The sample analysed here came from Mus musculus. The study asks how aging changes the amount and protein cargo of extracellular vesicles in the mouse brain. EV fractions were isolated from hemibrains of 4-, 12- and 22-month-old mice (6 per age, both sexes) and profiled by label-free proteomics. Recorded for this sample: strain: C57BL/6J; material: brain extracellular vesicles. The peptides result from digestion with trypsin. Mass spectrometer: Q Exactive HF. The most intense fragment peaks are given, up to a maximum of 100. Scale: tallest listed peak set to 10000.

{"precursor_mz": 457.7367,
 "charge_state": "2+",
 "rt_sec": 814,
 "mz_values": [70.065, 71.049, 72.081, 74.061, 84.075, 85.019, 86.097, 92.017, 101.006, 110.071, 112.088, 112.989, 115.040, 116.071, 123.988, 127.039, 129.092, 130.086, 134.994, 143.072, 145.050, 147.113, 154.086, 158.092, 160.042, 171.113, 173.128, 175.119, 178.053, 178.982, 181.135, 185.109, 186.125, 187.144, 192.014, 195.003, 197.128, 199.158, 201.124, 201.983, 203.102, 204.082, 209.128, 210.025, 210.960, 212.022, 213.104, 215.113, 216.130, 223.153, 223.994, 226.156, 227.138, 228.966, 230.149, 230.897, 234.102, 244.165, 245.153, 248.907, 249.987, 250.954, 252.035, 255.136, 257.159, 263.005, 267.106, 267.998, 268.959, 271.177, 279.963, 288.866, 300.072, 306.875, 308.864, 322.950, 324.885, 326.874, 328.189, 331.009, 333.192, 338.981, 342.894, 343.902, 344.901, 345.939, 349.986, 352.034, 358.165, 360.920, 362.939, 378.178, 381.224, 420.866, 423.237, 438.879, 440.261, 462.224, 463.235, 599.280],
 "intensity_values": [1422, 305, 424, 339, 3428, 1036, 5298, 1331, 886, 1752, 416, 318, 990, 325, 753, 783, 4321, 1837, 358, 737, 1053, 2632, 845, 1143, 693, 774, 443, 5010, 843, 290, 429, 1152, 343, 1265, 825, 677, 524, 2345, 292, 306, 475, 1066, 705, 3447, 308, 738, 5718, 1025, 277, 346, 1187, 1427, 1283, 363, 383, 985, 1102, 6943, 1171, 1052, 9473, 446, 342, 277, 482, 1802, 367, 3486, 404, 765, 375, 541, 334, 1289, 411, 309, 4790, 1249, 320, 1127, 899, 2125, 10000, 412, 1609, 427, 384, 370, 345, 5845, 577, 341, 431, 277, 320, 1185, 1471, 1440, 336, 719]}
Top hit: TTLHETGR [good, 90%]
Formula: C37H63N13O14
Calculated mass: 913.4617 Da
Bonds covered: 5 of 7
Protein match: Endosome/lysosome-associated apoptosis and autophagy regulator 1 (Elapor1, A2AFS3)
Location: 552-559
Organism: Mus musculus
Measured neutral mass: 913.459 Da
Order not shown by the fragments: T6-G7
Ions assigned:
86.097: immonium L/I
175.119: y1
110.071: immonium H
462.224: y4
158.092: y1-NH3
215.113: y2-NH3
333.192: y3
599.280: y5
203.102: b2
112.088: immonium R-NH3
74.061: a1